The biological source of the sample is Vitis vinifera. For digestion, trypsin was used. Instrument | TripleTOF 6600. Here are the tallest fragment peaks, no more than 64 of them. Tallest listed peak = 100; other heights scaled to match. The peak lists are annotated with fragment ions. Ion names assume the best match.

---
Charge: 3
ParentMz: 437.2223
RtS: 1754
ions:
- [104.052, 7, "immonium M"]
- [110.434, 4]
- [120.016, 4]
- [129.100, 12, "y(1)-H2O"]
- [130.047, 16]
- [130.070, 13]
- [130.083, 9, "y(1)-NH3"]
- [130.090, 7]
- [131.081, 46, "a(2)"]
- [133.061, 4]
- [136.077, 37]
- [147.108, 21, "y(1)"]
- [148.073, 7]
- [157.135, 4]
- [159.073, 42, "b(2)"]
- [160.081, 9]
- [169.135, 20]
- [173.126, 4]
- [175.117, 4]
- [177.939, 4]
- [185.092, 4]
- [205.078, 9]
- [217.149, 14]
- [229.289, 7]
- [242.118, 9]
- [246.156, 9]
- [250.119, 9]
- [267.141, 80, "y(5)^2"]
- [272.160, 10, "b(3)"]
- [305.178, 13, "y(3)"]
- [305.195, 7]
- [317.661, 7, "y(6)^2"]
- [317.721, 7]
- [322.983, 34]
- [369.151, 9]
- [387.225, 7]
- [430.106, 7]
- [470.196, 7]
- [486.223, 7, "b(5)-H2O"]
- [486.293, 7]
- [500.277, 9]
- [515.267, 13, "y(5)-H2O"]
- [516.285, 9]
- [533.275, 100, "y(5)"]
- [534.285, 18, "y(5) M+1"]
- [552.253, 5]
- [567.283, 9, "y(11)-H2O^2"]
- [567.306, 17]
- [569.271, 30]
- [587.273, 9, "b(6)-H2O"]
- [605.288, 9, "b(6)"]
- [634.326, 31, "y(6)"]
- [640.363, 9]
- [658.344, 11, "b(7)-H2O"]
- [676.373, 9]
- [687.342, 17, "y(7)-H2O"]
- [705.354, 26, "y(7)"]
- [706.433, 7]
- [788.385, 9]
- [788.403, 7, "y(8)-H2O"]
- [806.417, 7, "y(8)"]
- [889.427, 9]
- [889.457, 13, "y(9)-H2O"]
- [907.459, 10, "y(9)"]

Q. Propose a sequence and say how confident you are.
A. SALMTTATPMSAK [secure]